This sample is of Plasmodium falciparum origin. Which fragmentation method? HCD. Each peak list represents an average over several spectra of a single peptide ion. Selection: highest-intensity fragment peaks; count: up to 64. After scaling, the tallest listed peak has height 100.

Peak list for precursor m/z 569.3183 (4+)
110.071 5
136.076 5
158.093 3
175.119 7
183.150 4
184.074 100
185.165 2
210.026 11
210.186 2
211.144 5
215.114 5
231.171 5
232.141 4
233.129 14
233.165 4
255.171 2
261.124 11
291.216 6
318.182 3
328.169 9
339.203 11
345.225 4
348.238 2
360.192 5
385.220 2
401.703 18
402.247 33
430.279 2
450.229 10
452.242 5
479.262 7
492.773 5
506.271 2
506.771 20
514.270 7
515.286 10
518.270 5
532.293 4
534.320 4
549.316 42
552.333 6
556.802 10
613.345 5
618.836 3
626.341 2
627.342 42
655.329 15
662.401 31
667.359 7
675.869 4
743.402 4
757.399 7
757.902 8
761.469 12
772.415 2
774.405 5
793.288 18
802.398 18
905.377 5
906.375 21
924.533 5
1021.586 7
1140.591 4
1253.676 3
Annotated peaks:
mz,ion
175.119,y1
345.225,y3
402.247,y4
549.316,y5
662.401,y6
761.469,y7
924.533,y8
1021.586,y9
232.141,b1
518.270,b4
655.329,b5
328.169,b5 2+
802.398,b6
401.703,b6 2+
450.229,b7 2+
506.771,b8 2+
1140.591,b9
1253.676,b10
627.342,b10 2+
675.869,b11 2+
757.399,b12 2+
158.093,y1-NH3
215.114,y2-NH3
385.220,y4-NH3
532.293,y5-NH3
667.359,b11-NH3 2+
774.405,a6
183.150,int(PL-CO)
211.144,int(PL)
233.129,int(PY-CO)
261.124,int(PY)
318.182,int(LFG)
339.203,int(PLQ)
360.192,int(PYV)
110.071,Imm-H
136.076,Imm-Y
757.902,b12 2+ 13C
Top hit: [iTRAQ4plex]-SQSAHFPLQLPYVLFGLGR (prob. 0.99)
Mods: an iTRAQ 4-plex tag on the N-terminus | Calculated monoisotopic mass: 2273.2443 Da | Matched intensity: 61% | Protein match: T-cell immunomodulatory protein homolog (PFE1445c, Q8I3H7) | Protein's organism: Plasmodium falciparum